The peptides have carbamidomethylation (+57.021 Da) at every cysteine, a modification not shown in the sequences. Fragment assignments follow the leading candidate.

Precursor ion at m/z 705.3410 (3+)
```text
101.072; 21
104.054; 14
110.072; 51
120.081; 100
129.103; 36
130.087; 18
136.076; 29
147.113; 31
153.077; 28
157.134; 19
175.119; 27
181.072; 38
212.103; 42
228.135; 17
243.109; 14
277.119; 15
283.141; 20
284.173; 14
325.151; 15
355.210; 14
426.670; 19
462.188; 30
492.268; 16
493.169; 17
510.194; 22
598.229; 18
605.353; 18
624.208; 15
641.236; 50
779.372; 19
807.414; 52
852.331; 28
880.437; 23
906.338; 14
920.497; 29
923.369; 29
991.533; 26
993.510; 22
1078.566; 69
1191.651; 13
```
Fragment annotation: 1078.566 (y10) | 807.414 (y7) | 110.072 (imm H) | 641.236 (b5) | 212.103 (PN internal) | 181.072 (b1) | 129.103 (y1-H2O) | 147.113 (y1) | 462.188 (b8²⁺) | 920.497 (y8) | 923.369 (b8) | 852.331 (b7) | 153.077 (a1) | 991.533 (y9) | 510.194 (b4) | 283.141 (PNA internal) | 426.670 (b7²⁺) | 130.087 (y1-NH3) | 605.353 (y5) | 492.268 (y4) | 104.054 (imm M) | 355.210 (y3) | 906.338 (b8-NH3) | 284.173 (y2) | 1191.651 (y11)
Top hit: [Carbamyl]-HVDDMPNALSALSDLHAHK
Conf.: 99%
Modifications: carbamylation on the N-terminus; Molecular formula: C89H140N28O30S; Theoretical neutral mass: 2113.0011 Da; Mass error: +0.0 ppm; Source protein: Hemoglobin subunit alpha (HBA1, P69905); Taxon: Homo sapiens; Observed mass: 2113.001 Da

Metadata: The sample material stems from Homo sapiens. Conditions of this sample: material: bladder tissue; method: LC-MS/MS, Q Exactive HF. Dissociation method: HCD.